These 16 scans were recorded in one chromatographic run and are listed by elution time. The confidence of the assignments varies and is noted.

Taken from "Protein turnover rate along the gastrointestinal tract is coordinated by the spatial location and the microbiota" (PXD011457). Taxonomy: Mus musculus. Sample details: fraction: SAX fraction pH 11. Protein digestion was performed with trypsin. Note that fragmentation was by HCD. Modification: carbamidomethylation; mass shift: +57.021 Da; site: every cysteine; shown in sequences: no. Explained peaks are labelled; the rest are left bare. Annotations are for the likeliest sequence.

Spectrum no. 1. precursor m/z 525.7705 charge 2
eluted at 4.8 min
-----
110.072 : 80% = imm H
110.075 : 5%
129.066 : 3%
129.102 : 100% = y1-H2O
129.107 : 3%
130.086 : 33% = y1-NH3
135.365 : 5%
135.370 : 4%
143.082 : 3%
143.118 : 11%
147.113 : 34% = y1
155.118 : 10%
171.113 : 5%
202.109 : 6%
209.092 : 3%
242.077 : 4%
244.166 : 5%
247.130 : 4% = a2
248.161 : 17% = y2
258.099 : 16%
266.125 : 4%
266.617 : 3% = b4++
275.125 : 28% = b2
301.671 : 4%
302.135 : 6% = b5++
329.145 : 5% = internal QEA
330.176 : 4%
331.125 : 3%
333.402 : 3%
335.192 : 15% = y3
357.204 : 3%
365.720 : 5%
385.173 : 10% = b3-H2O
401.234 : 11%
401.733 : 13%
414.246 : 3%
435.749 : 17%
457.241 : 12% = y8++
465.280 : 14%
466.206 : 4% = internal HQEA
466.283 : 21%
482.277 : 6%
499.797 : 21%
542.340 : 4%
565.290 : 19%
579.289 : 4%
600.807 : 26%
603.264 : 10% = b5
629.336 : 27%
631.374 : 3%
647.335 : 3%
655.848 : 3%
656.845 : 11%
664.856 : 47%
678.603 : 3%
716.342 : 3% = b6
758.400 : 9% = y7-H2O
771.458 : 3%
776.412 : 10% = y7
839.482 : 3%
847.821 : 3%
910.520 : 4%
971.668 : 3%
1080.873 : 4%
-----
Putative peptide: HHQEALSTK, probability 99%
Theoretical neutral mass: 1049.5254 Da
Precursor mass error: +1.0 ppm
Backbone bonds with an ion: 7 of 8
Protein match: Myb-binding protein 1A (Mybbp1a, Q7TPV4)
Observed mass: 1049.526 Da

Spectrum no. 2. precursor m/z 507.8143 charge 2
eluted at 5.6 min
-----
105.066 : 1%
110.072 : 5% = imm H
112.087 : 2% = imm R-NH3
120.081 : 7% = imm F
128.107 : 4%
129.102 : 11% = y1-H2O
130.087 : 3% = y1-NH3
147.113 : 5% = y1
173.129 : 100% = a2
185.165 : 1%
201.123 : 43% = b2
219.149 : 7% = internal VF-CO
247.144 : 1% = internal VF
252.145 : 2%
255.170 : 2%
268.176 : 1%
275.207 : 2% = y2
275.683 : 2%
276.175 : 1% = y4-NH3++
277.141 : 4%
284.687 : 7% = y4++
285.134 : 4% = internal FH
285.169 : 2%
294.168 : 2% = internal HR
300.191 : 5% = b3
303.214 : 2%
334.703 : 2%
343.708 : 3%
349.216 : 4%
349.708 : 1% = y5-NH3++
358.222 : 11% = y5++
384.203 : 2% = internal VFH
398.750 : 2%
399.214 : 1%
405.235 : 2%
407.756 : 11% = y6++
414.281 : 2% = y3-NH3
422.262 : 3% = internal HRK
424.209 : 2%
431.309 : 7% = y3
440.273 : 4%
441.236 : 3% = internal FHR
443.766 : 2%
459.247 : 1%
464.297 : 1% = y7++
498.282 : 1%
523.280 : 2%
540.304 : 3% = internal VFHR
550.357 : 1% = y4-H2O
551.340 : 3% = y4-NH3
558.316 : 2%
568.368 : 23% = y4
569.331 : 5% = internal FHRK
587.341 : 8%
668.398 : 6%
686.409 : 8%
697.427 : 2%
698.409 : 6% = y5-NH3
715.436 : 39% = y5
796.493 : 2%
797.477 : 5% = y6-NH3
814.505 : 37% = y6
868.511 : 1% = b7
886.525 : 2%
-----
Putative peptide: SIVFHRKK, probability 99%
Theoretical neutral mass: 1013.6134 Da
Precursor mass error: +0.6 ppm
Backbone bonds with an ion: 7 of 7
Observed mass: 1013.614 Da

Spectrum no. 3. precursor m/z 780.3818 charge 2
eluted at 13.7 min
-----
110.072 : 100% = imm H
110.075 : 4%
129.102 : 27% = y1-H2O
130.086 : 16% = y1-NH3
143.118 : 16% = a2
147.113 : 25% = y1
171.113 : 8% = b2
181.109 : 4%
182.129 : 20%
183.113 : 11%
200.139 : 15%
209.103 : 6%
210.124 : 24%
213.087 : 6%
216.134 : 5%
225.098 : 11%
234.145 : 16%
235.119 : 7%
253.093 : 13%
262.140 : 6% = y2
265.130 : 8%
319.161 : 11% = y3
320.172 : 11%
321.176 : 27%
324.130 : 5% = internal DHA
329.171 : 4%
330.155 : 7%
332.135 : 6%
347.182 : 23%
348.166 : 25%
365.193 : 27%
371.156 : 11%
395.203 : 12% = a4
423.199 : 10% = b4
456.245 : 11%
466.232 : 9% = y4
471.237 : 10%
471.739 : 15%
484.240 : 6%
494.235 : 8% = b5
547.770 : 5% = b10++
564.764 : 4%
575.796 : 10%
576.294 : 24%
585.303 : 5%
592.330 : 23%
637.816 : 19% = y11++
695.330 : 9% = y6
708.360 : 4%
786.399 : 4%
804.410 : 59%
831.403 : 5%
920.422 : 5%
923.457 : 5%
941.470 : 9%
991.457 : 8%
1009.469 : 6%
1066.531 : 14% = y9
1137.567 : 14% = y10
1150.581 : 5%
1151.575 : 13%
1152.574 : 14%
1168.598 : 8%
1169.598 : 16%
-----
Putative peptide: AVDHATNRTQFGDK, probability 99%
Theoretical neutral mass: 1558.7488 Da
Precursor mass error: +0.1 ppm
Backbone bonds with an ion: 9 of 13
Protein match: Very long-chain specific acyl-CoA dehydrogenase, mitochondrial (Acadvl, P50544)
Observed mass: 1558.749 Da

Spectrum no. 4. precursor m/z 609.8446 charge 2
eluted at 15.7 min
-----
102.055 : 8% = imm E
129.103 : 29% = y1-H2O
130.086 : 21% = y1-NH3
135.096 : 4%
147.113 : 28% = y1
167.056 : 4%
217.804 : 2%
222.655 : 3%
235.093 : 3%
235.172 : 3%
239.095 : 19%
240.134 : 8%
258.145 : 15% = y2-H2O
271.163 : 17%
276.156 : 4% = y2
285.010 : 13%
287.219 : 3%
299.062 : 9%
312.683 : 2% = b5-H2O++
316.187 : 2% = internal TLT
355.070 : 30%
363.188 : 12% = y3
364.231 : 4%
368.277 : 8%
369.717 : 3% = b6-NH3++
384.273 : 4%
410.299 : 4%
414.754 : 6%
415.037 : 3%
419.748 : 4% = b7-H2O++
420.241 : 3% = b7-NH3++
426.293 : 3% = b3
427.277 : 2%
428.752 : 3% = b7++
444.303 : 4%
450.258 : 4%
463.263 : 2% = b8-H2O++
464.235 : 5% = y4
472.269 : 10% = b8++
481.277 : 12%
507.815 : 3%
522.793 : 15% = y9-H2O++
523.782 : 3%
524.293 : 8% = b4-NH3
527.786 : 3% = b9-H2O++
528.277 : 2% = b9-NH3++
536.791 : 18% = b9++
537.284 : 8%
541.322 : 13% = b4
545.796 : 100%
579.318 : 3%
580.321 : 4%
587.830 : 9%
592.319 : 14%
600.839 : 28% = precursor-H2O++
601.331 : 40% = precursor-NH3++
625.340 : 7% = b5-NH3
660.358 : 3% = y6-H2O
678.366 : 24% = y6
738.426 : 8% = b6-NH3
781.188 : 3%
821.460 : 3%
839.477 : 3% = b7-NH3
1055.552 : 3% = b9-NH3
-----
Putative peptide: RLRDTLTSEK, probability 99%
Theoretical neutral mass: 1217.6728 Da
Precursor mass error: +1.5 ppm
Backbone bonds with an ion: 6 of 9
Protein match: Calcyclin-binding protein (Cacybp, Q9CXW3)
Observed mass: 1217.675 Da

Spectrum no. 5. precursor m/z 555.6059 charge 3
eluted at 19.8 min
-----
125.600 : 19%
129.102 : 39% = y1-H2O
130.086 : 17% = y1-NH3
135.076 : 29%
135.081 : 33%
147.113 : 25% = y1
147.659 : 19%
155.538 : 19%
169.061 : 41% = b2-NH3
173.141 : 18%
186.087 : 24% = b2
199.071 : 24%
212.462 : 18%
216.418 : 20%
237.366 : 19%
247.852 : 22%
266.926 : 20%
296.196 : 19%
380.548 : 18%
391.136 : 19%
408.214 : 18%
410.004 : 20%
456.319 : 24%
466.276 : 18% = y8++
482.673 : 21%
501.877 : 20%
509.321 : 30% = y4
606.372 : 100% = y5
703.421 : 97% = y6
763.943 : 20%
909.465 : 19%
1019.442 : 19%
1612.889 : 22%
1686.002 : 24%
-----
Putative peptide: GQNSMESEVPPPHKK, probability 90%
Theoretical neutral mass: 1663.7988 Da
Precursor mass error: -1.8 ppm
Backbone bonds with an ion: 6 of 14
Protein match: Beta-1,3-galactosyl-O-glycosyl-glycoprotein beta-1,6-N-acetylglucosaminyltransferase 3 (Gcnt3, Q5JCT0)
Observed mass: 1663.796 Da

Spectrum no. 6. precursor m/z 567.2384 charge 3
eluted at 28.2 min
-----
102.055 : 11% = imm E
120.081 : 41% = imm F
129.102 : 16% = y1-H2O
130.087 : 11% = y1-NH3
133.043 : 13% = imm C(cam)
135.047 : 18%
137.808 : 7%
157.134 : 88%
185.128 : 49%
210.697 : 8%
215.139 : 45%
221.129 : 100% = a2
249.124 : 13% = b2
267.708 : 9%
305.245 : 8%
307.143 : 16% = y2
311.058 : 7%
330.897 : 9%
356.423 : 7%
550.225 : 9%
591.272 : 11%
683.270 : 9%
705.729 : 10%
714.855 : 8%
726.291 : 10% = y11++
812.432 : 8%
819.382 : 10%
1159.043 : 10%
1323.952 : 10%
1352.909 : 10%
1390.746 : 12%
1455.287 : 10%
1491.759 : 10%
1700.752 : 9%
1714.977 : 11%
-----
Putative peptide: TFEISCCSDRHCK, probability 60% / something unlisted, probability 40%
Observed mass: 1698.693 Da

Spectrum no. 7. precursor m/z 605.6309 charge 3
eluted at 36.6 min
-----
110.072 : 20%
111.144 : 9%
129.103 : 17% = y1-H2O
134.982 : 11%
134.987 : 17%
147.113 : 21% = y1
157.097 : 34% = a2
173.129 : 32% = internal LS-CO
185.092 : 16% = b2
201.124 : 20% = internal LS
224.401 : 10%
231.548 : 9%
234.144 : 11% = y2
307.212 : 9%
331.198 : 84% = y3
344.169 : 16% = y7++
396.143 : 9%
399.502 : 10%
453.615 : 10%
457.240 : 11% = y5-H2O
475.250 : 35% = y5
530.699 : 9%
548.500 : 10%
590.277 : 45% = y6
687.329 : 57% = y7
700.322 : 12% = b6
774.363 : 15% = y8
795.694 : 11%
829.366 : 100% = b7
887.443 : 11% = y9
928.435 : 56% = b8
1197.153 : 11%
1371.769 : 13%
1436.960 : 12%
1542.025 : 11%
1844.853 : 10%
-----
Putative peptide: SPERTEEVLSPDGSPSK, probability 99%
Theoretical neutral mass: 1813.8694 Da
Precursor mass error: +0.8 ppm
Backbone bonds with an ion: 11 of 16
Protein match: Gamma-adducin (Add3, Q9QYB5)
Observed mass: 1813.871 Da

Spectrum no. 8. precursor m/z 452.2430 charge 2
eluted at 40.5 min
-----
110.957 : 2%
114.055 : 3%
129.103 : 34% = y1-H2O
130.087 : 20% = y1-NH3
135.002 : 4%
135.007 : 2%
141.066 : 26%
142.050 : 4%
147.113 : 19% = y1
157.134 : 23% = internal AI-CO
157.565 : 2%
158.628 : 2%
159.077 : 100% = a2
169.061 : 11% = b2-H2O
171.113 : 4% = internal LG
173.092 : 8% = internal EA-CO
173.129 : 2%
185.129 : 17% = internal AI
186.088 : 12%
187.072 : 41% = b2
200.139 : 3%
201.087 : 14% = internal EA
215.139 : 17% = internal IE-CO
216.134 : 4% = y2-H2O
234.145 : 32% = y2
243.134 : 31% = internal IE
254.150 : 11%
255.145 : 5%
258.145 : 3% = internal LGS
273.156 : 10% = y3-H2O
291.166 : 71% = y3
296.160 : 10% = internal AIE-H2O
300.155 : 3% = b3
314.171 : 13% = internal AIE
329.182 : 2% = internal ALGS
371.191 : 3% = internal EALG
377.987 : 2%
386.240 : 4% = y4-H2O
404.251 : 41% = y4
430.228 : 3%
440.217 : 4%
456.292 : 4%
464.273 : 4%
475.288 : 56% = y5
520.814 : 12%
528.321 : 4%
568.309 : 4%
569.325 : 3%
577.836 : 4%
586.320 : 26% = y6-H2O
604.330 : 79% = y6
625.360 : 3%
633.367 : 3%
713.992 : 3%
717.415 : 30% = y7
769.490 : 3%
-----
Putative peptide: DAIEALGSK, probability 99%
Theoretical neutral mass: 902.4709 Da
Precursor mass error: +0.6 ppm
Backbone bonds with an ion: 7 of 8
Protein match: Protein FAM3B (Fam3b, Q9D309)
Observed mass: 902.471 Da

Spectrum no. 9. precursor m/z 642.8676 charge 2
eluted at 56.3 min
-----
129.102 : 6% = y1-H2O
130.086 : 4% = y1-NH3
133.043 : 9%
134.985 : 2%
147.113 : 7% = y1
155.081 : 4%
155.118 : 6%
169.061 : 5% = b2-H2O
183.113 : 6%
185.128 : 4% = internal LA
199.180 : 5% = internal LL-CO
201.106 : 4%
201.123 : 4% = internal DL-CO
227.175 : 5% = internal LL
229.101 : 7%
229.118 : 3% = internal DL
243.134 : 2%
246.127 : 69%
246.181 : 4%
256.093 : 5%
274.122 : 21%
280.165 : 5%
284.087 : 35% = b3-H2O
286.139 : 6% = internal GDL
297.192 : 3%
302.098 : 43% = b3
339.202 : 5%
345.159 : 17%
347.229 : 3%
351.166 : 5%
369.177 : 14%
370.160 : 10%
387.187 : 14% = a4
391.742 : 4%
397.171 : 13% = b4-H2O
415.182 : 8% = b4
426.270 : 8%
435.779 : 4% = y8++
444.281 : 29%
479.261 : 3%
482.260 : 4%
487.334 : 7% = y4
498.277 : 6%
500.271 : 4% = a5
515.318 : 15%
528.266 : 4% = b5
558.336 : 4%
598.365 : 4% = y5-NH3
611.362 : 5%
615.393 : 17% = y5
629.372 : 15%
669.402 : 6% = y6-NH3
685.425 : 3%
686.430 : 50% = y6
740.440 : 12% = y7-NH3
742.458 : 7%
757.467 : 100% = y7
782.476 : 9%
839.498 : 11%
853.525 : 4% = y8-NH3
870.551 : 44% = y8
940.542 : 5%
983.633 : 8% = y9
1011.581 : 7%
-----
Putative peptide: EGDLLAAQARLK, probability 99%
Theoretical neutral mass: 1283.7197 Da
Precursor mass error: +0.7 ppm
Backbone bonds with an ion: 7 of 11
Protein match: Prelamin-A/C (Lmna, P48678)
Observed mass: 1283.721 Da
Likely also present: CLATGPGIAPTVK (2+), giving y2 246.181, b2 274.122, b3 345.159, y3 347.229, y4 444.281, y5 515.318, y7 685.425, y8 782.476, y9 839.498, y10 940.542, y11 1011.581

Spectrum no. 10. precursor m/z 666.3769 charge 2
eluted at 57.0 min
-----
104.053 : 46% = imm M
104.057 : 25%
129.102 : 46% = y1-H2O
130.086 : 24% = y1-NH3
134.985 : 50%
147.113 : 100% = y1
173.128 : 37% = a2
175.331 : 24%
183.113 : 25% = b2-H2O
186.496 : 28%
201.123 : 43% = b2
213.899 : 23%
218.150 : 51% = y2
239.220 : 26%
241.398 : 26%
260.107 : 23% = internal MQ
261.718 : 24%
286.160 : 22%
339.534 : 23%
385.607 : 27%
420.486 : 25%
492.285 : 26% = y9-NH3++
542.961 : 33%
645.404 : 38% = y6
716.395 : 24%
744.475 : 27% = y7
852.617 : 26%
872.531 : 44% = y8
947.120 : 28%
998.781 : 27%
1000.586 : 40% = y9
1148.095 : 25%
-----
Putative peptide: VTMQQVARTVAK, probability 99%
Theoretical neutral mass: 1330.7391 Da
Precursor mass error: +0.1 ppm
Backbone bonds with an ion: 7 of 11
Protein match: Calcium uptake protein 1, mitochondrial (Micu1, Q8VCX5)
Observed mass: 1330.739 Da

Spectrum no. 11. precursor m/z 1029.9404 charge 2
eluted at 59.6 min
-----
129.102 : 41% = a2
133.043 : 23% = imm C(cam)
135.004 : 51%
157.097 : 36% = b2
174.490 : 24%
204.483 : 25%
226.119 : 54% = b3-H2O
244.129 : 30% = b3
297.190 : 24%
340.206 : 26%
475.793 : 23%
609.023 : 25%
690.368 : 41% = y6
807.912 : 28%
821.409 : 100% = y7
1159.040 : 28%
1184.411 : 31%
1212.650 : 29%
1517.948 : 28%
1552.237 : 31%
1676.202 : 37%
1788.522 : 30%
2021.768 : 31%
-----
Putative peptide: GVSVCETECTDMGLRCGK, probability 60% / something unlisted, probability 40%
Observed mass: 2057.866 Da

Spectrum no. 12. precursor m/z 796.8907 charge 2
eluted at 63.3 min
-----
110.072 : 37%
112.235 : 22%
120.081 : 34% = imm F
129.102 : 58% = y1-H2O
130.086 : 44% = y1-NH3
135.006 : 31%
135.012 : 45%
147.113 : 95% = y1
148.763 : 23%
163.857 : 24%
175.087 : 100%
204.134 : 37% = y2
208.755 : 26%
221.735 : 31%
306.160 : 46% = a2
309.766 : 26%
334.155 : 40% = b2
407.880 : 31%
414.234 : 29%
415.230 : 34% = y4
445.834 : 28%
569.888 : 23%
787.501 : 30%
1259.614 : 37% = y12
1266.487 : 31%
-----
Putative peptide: FWANFARNGNPNGK, probability 90%
Theoretical neutral mass: 1591.7644 Da
Precursor mass error: +1.5 ppm
Backbone bonds with an ion: 4 of 13
Protein match: Carboxylesterase 1F (Ces1f, Q91WU0)
Observed mass: 1591.767 Da

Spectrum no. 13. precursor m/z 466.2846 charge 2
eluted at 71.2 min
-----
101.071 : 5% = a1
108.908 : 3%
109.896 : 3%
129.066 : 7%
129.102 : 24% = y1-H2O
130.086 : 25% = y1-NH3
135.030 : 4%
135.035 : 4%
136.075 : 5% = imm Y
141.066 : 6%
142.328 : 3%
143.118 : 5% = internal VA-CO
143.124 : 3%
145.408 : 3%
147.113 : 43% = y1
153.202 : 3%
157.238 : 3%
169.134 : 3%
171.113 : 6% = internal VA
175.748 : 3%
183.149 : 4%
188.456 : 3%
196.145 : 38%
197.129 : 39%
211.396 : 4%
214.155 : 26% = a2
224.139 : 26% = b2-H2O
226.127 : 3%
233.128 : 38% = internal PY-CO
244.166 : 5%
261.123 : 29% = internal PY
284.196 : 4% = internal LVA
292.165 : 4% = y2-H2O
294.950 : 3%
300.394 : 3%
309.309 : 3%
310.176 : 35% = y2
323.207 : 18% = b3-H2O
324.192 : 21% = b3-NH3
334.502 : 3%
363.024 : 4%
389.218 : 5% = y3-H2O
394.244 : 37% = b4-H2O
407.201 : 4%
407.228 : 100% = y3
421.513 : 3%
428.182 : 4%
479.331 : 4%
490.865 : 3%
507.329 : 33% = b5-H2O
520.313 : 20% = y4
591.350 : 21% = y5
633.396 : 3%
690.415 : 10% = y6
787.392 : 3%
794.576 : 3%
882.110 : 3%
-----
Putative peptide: QLVALPYK, probability 99%
Theoretical neutral mass: 930.5539 Da
Precursor mass error: +0.9 ppm
Backbone bonds with an ion: 6 of 7
Observed mass: 930.555 Da

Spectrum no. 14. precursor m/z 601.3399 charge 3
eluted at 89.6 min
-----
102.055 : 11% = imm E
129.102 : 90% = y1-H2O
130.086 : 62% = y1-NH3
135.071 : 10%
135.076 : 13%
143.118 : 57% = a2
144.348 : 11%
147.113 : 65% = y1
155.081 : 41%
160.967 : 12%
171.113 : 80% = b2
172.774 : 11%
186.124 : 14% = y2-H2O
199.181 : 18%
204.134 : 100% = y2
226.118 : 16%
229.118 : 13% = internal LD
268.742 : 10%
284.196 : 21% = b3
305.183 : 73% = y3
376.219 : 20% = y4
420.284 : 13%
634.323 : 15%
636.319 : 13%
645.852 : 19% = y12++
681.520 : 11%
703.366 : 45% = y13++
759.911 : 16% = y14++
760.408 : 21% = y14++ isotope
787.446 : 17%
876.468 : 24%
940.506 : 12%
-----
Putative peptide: LGLLDEQTSRVLTATGK, probability 99%
Theoretical neutral mass: 1800.9945 Da
Precursor mass error: +1.9 ppm
Backbone bonds with an ion: 8 of 16
Protein match: Epiplakin (Eppk1, Q8R0W0)
Observed mass: 1800.998 Da

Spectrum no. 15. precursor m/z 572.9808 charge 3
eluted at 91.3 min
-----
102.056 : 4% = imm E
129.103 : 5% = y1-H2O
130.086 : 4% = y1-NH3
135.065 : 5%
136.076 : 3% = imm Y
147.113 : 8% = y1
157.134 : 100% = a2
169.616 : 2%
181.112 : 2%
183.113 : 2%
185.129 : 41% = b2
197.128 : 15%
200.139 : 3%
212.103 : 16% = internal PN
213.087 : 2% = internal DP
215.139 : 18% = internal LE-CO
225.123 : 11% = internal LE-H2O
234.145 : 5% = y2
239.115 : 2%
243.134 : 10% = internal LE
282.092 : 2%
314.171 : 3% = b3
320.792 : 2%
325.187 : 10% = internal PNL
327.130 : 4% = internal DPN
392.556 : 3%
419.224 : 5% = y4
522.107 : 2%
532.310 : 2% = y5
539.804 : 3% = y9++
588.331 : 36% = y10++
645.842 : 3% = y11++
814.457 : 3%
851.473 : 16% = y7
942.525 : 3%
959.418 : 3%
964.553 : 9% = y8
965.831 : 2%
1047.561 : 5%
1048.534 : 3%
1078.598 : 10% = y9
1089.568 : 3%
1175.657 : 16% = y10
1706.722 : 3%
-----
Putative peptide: ALELDPNLYRIGQSK, probability 99%
Theoretical neutral mass: 1715.9206 Da
Precursor mass error: -0.0 ppm
Backbone bonds with an ion: 11 of 14
Observed mass: 1715.921 Da

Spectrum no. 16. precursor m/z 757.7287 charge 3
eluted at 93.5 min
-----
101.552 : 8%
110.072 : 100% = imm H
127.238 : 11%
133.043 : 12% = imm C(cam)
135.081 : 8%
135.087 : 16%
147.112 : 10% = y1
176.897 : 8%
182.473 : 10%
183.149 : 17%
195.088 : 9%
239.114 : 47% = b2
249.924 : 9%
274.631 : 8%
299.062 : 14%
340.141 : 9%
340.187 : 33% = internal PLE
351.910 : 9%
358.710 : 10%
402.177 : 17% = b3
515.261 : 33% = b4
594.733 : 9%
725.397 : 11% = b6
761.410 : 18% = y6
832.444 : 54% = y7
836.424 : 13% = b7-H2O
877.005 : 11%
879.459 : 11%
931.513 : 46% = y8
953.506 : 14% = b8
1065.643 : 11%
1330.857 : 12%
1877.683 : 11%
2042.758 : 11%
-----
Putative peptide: HTYLPLEVCNIVAGQRCIK, probability 99%
Theoretical neutral mass: 2270.1664 Da
Precursor mass error: -0.9 ppm
Backbone bonds with an ion: 9 of 18
Observed mass: 2270.164 Da